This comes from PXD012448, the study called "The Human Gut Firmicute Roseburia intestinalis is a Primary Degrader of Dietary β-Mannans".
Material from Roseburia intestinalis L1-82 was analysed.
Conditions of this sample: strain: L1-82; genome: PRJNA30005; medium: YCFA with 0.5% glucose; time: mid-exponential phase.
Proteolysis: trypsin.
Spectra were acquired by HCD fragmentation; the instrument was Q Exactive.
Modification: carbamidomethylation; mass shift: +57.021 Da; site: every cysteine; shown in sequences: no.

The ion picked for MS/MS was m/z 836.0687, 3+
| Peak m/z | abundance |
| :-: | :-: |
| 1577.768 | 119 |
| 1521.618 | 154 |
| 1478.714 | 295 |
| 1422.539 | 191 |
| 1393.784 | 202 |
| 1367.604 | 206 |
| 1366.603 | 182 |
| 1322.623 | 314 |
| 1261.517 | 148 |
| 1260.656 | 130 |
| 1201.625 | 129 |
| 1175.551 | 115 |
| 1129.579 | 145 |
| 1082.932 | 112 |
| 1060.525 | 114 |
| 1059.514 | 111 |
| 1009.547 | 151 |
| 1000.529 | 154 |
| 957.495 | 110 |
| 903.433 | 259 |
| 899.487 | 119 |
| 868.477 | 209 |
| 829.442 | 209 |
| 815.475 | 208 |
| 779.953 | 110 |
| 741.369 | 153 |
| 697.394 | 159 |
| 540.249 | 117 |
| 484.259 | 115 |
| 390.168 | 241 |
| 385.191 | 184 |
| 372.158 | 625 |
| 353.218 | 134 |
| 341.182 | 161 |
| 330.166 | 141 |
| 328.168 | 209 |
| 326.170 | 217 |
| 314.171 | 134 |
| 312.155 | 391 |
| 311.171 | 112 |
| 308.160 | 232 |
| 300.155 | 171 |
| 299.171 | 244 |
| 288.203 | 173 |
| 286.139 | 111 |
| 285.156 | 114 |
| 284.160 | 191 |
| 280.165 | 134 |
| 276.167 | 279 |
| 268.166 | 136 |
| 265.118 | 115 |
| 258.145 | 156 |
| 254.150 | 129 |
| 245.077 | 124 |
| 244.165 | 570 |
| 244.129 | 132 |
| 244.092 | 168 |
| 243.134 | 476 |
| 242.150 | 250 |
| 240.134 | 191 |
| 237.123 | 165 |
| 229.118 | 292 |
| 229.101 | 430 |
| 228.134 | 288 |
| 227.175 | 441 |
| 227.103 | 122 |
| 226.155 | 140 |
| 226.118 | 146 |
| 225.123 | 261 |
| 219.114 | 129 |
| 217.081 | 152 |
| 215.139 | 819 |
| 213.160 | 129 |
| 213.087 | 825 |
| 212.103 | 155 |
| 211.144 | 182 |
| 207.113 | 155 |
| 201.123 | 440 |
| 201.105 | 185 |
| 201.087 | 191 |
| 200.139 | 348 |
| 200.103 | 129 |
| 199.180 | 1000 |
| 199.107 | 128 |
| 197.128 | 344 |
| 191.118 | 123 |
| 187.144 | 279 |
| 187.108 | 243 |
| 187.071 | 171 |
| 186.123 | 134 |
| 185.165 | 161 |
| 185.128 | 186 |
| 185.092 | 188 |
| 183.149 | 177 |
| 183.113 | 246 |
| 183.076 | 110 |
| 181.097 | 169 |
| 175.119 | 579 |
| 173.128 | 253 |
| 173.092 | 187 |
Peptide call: ELM[Oxidation]PDVPMVGVFDTAFHQTMPK (0.90)
Modifications: oxidation on M3; Calculated mass: 2505.1742 Da; Precursor error: +4.0 ppm; Bond coverage: 10 of 21; Protein: Acetate kinase (ackA, C7GEX0); Location: 135-156; Organism: Roseburia intestinalis; Measured neutral mass: 2505.184 Da
Peak assignments: 244.165 y2 +PK, 741.369 y6, 1060.525 y9 +TAF, 1175.551 y10 +D, 1322.623 y11 +F, 1478.714 y13 +GV, 1577.768 y14 +V, 903.433 y16++ +PM, 243.134 b2 +EL, 390.168 b3 +M[Oxidation], 226.155 y2-H2O, 225.123 b2-H2O, 326.170 b3-CH4SO, 372.158 b3-H2O, 215.139 a2